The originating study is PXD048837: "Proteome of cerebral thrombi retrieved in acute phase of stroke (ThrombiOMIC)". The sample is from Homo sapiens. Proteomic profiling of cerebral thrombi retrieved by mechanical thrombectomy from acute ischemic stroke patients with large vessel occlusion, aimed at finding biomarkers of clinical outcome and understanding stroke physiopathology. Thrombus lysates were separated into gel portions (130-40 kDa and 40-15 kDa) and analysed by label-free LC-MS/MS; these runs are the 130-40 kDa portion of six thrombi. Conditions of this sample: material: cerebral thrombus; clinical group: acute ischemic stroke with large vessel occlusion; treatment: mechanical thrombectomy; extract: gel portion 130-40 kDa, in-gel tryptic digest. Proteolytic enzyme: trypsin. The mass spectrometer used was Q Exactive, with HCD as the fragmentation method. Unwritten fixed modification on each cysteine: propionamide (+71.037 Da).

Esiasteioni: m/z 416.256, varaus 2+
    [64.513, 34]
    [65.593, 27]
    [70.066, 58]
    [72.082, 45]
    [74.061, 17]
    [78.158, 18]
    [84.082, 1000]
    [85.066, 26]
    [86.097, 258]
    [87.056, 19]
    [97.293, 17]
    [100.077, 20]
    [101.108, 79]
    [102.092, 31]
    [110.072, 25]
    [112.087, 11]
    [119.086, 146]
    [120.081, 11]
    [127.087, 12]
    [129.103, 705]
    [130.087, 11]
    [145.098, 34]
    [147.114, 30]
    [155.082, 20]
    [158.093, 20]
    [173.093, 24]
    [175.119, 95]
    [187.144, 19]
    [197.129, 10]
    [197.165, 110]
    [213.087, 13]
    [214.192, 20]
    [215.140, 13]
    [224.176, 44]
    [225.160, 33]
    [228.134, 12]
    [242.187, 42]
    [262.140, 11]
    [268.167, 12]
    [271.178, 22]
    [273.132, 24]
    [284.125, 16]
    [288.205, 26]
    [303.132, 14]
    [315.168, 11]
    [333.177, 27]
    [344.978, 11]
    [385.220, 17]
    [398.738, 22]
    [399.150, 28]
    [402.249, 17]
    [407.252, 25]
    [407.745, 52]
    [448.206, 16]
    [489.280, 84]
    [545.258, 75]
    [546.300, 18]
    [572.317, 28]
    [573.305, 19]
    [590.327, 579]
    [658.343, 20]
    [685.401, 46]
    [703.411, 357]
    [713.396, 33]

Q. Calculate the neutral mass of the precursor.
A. Subtract 1.00728 from the m/z and multiply the result by 2: 830.497 Da.

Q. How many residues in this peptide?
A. It has 7 residues.

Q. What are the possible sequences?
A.
1. KLTSNLR: very strong, 99%

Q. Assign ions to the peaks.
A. 175.119 y1 | 288.205 y2 | 402.249 y3 | 489.280 y4 | 590.327 y5 | 703.411 y6 | 242.187 b2 | 158.093 y1-NH3 | 271.178 y2-NH3 | 385.220 y3-NH3 | 572.317 y5-H2O | 573.305 y5-NH3 | 685.401 y6-H2O | 224.176 b2-H2O | 225.160 b2-NH3 | 101.108 a1 | 214.192 a2 | 407.252 precursor-H2O++ | 407.745 precursor-NH3++ | 303.132 int TSN | 315.168 int SNL | 74.061 immonium T | 84.082 immonium K-NH3 | 86.097 immonium L/I | 87.056 immonium N | 112.087 immonium R-NH3

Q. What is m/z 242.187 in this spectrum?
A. The signal at m/z 242.187 corresponds to b2, namely the first 2 residues (KL), charge 1+.

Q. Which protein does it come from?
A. Leucine-rich repeat-containing protein 57 (LRRC57, Q8N9N7), residues 35 to 41 (shared; other genes: 1).

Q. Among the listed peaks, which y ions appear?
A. y1, y2, y3, y4, y5 and y6.